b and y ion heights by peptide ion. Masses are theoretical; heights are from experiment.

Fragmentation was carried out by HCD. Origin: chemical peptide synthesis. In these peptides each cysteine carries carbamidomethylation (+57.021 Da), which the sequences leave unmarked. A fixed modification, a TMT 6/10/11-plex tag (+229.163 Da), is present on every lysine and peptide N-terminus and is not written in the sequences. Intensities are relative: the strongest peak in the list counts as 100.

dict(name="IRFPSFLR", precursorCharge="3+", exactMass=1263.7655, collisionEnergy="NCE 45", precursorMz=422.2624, peakList=[(175.119, 100, "y1"), (218.139, 2, "y3^2"), (250.181, 35, "b2^2"), (288.203, 14, "y2"), (310.182, 3, "y5^2"), (323.716, 6, "b3^2"), (343.254, 46, "b1"), (372.242, 4, "b4^2"), (415.758, 8, "b5^2"), (435.271, 14, "y3"), (461.767, 1, "y7^2"), (489.292, 2, "b6^2"), (499.355, 3, "b2"), (522.303, 38, "y4"), (619.356, 34, "y5"), (766.425, 10, "y6"), (830.509, 2, "b5")])

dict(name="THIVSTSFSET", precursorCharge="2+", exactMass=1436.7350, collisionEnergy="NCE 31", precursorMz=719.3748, peakList=[(120.066, 12, "y1"), (249.108, 7, "y2"), (331.218, 7, "b1"), (336.140, 9, "y3"), (384.234, 28, "b5^2"), (434.758, 10, "b6^2"), (468.277, 62, "b2"), (478.274, 14, "b7^2"), (581.361, 90, "b3"), (595.324, 11, "b9^2"), (680.429, 100, "b4"), (767.461, 42, "b5"), (868.509, 22, "b6"), (955.541, 42, "b7"), (1102.609, 14, "b8"), (1189.641, 16, "b9")])

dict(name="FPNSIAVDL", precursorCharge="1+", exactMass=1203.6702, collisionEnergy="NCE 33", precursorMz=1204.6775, peakList=[(247.129, 2, "y2"), (346.197, 1, "y3"), (377.239, 100, "b1"), (474.291, 6, "b2"), (530.318, 24, "y5"), (588.334, 18, "b3"), (675.366, 50, "b4"), (788.450, 50, "b5"), (828.446, 15, "y8"), (859.488, 59, "b6"), (958.556, 27, "b7"), (1073.583, 33, "b8")])

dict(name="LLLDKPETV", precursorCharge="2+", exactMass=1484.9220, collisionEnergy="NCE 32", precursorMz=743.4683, peakList=[(219.134, 2, "y2"), (343.254, 79, "b1"), (445.229, 12, "y4"), (456.338, 48, "b2"), (521.357, 77, "b5^2"), (569.422, 24, "b3"), (569.884, 6, "b6^2"), (634.405, 76, "b7^2"), (684.449, 100, "b4"), (684.929, 36, "b8^2"), (802.487, 73, "y5"), (917.514, 15, "y6"), (1030.598, 17, "y7"), (1041.707, 5, "b5"), (1143.682, 21, "y8")])